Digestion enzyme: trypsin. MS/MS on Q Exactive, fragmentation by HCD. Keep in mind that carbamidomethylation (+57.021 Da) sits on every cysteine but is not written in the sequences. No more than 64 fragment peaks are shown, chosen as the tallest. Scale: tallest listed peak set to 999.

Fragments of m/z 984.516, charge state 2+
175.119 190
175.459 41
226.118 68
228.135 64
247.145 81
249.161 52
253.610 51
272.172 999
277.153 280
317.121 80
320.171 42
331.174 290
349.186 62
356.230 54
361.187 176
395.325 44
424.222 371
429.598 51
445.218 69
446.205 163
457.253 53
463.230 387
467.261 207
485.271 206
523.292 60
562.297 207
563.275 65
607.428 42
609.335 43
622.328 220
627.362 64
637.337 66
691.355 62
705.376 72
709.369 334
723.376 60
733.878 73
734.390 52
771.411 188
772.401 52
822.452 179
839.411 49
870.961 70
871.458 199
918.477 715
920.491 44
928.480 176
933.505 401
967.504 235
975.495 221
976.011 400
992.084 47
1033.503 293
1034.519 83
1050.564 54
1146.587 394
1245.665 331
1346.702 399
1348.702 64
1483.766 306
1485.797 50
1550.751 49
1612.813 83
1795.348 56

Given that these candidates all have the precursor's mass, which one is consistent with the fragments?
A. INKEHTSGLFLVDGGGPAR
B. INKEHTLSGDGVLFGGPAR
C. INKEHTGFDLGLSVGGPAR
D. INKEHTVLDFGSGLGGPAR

Option D.

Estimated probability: 99%
Labelled peaks:
175.119  y1
226.118  internal GPA
228.135  b2
356.230  b3
457.253  y5
467.261  b4-H2O
485.271  b4
622.328  b5
627.362  y7
705.376  b6-H2O
723.376  b6
733.878  y15-NH3²⁺
771.411  y9
822.452  b7
870.961  y17²⁺
918.477  y10
975.495  precursor-H2O²⁺
976.011  precursor-NH3²⁺
1033.503  y11
1050.564  b9
1146.587  y12
1245.665  y13
1346.702  y14
1483.766  y15
1612.813  y16